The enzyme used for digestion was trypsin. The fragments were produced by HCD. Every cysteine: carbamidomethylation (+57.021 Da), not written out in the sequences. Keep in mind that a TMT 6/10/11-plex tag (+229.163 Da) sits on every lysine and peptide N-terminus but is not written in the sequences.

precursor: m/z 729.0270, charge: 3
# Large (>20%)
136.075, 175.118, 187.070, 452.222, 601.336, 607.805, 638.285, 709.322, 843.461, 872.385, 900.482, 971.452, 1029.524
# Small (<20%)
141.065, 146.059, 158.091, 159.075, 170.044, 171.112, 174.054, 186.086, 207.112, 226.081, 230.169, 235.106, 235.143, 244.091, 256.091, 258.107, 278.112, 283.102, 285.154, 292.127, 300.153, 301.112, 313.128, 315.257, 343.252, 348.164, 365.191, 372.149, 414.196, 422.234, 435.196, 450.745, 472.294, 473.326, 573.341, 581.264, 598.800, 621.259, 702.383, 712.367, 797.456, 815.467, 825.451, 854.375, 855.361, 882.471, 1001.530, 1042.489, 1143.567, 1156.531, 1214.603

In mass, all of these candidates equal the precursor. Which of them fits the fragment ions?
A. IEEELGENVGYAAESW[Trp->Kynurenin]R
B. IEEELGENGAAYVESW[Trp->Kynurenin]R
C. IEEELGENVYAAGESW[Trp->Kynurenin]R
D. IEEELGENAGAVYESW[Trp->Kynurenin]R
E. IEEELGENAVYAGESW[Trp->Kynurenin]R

Best fit: E
Matched b and y ion counts: 13 for A, 13 for B, 15 for C, 15 for D and 18 for E.

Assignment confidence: 0.90
Ions assigned: 136.075 is immonium Y, 158.091 is y1-NH3, 159.075 is internal GE-CO, 171.112 is internal LG, 175.118 is y1, 186.086 is internal NA, 187.070 is internal GE, 207.112 is internal YA-CO, 226.081 is internal EN-H2O, 230.169 is tag ion, 235.106 is internal YA, 244.091 is internal EN, 258.107 is internal AGE, 278.112 is internal SW[Trp->Kynurenin], 283.102 is internal GEN-H2O, 285.154 is internal NAV, 292.127 is internal YAG, 300.153 is internal ELG, 301.112 is internal GEN, 315.257 is a1, 343.252 is b1, 348.164 is y2-NH3, 365.191 is y2, 372.149 is internal GENA, 414.196 is internal LGEN, 435.196 is y3-NH3, 452.222 is y3, 472.294 is b2, 573.341 is a3, 581.264 is y4, 601.336 is b3, 621.259 is y5-NH3, 638.285 is y5, 709.322 is y6, 712.367 is b4-H2O, 815.467 is a5, 825.451 is b5-H2O, 843.461 is b5, 854.375 is y7-H2O, 855.361 is y7-NH3, 872.385 is y7, 882.471 is b6-H2O, 900.482 is b6, 971.452 is y8, 1001.530 is a7, 1029.524 is b7, 1042.489 is y9, 1143.567 is b8, 1156.531 is y10, 1214.603 is b9